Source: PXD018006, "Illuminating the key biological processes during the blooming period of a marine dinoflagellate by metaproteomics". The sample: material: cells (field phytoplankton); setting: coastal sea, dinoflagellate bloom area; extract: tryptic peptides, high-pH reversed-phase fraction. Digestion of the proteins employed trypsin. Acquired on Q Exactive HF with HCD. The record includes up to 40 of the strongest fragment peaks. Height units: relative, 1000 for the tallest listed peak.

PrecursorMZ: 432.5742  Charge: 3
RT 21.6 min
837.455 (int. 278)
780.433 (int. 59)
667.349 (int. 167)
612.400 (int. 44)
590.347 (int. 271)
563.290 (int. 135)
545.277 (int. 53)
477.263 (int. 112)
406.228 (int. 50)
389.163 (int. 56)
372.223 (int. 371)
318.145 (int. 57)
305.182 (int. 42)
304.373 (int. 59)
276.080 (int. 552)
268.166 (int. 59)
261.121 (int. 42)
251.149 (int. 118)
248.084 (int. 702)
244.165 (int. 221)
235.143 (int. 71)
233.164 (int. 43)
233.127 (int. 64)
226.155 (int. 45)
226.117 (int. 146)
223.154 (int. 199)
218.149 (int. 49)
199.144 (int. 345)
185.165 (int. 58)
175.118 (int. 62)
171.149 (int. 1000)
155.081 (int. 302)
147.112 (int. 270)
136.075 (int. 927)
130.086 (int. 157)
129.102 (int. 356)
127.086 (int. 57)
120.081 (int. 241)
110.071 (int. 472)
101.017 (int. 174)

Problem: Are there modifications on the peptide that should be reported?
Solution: No, there is none to report.

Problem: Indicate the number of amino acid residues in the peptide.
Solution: The peptide has 12 residues.

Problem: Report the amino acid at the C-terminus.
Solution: Lysine (K)

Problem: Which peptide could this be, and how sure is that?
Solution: VVYPGLASHPQK
Conf.: 99%

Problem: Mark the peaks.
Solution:
  110.071 H immonium
  127.086 internal PG-CO
  129.102 y1-H2O+
  130.086 y1-NH3+
  136.075 Y immonium
  147.112 y1+
  155.081 internal PG
  171.149 a2+
  199.144 b2+
  226.117 internal PQ
  233.127 internal YP-CO
  261.121 internal YP
  268.166 internal PGL
  318.145 internal YPG
  372.223 y3+
  563.290 internal PGLASH
  667.349 y6+
  780.433 y7+
  837.455 y8+